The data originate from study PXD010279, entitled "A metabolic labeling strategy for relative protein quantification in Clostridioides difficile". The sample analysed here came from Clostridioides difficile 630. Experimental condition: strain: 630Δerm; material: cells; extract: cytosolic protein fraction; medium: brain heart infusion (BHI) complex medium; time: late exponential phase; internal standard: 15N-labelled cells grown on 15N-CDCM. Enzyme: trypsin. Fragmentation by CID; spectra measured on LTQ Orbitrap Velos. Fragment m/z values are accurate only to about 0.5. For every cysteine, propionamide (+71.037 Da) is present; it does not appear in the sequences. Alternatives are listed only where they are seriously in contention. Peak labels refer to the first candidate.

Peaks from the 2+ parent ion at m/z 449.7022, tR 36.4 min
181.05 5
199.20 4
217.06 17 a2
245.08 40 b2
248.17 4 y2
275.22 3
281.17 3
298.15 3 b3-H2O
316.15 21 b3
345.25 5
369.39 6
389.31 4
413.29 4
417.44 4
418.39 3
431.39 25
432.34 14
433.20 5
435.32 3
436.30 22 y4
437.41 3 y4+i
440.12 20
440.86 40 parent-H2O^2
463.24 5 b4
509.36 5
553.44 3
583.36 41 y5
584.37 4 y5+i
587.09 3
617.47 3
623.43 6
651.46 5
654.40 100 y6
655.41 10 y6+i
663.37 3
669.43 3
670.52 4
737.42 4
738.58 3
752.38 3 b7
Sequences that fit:
#1 DEAFGMTK (0.99)
Formula: C38H59N9O14S | Calculated mass: 897.3902 Da | Mass error: -0.4 ppm | Bond coverage: 5 of 7 | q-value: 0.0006 | Species: Clostridioides difficile